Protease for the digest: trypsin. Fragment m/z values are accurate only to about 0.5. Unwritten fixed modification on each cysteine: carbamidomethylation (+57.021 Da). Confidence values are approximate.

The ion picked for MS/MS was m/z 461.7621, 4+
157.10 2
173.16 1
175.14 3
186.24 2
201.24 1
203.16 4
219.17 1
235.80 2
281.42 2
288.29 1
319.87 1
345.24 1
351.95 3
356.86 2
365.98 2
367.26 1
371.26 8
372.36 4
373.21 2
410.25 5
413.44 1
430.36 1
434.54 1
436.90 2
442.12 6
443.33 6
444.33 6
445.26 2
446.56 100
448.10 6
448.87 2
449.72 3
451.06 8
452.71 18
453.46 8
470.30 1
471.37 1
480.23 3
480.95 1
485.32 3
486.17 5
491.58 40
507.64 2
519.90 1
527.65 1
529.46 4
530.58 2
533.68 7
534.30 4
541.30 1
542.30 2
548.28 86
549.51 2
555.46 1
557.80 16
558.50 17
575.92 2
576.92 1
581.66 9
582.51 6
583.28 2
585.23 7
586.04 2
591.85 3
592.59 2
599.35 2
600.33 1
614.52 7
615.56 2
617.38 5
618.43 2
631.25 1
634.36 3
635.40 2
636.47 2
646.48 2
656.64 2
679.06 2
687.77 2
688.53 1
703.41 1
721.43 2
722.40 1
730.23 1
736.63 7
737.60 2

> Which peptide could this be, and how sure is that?
TTGIPFIGTDKDKVPVR
Confidence: 99%

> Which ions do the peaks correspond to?
203.16: b2
371.26: y3
491.58: y13^3+
548.28: y15^3+
581.66: y16^3+ or y5-NH3
599.35: b6-H2O
614.52: y11^2+
617.38: b6
618.43: b6 13C
736.63: y13^2+

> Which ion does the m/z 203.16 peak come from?
m/z: 203.16 | Ion: b2 | Description: the first 2 residues (TT), charge 1+

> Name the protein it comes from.
Uncharacterized protein (CHLRE_09g396438v5, A0A2K3DEL6), residues 521 to 537.